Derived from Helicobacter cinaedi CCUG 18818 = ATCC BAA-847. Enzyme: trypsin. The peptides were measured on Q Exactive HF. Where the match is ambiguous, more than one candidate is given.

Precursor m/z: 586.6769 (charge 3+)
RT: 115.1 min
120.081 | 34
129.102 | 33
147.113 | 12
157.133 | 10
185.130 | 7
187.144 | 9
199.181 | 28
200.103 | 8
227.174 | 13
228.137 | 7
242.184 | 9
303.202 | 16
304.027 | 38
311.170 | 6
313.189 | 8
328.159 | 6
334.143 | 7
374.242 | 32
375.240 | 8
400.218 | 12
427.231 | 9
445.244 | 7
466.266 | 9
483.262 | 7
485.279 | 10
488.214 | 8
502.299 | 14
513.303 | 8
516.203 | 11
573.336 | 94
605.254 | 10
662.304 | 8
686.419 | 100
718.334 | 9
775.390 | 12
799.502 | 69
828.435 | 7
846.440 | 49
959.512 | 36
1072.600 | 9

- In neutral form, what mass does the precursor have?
  1757.009 Da, where the mass equals 3 times (m/z − 1.00728).

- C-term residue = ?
  K (lysine).

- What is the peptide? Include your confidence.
  1. LKN(deam)GVFDAIILAQAGVK (95%)

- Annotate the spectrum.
  147.113 = y1, 303.202 = y3, 374.242 = y4, 502.299 = y5, 573.336 = y6, 686.419 = y7, 799.502 = y8, 242.184 = b2, 513.303 = b5, 775.390 = b7, 846.440 = b8, 959.512 = b9, 1072.600 = b10, 129.102 = y1-H2O, 485.279 = y5-NH3, 828.435 = b8-H2O, 157.133 = int. AI-CO, 185.130 = int. AI, 199.181 = int. II-CO, 200.103 = int. AQ, 227.174 = int. II, 313.189 = int. LAQ, 328.159 = int. AQAG, 400.218 = int. KN(deam)GV, 120.081 = F immonium

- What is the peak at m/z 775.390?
  The ion observed at m/z 775.390 is b7. It represents the first 7 residues (LKNGVFD), charge 1+.

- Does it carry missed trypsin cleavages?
  Missed sites: 1, after K2.

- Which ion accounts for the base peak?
  You are looking at y7 at m/z 686.419, which corresponds to the last 7 residues (LAQAGVK), charge 1+.